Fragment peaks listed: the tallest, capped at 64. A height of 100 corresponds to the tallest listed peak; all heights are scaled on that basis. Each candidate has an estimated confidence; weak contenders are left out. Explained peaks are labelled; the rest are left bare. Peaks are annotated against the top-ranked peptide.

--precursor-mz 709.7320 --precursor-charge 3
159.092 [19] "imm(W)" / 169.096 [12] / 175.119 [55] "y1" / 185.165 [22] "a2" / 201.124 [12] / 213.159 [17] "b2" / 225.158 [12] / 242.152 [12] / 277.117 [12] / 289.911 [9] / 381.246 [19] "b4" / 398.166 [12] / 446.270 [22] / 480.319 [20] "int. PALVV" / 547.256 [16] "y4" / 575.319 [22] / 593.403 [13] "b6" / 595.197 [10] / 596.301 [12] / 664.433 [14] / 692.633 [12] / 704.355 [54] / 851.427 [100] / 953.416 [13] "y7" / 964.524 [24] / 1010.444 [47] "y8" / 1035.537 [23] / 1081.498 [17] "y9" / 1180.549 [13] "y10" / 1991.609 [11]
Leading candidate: LVPALVVLAAVAGGWYAWDR
Posterior probability: 90%
Could also be: none in contention
PTMs: none | Elemental formula: C103H155N25O24 | Error: +3.0 ppm | Intensity explained: 41% | Cleavages seen: 9 of 19 | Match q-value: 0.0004 | Protein's organism: Cupriavidus metallidurans | Observed mass: 2126.174 Da
Likely interfering peptide: SDLQTNESFAALFEESIAR, 3+, precursor 710.01. Ions: y4 446.270, y6 704.355, y7 851.427, y9 1035.537

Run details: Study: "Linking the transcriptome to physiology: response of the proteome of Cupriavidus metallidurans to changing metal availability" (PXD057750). Organism of origin: Cupriavidus metallidurans CH34. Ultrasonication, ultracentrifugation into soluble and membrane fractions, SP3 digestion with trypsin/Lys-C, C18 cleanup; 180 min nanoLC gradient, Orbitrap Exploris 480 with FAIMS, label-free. Proteolytic enzyme: trypsin. Tandem mass spectra were obtained on Orbitrap Exploris 480 by means of HCD fragmentation.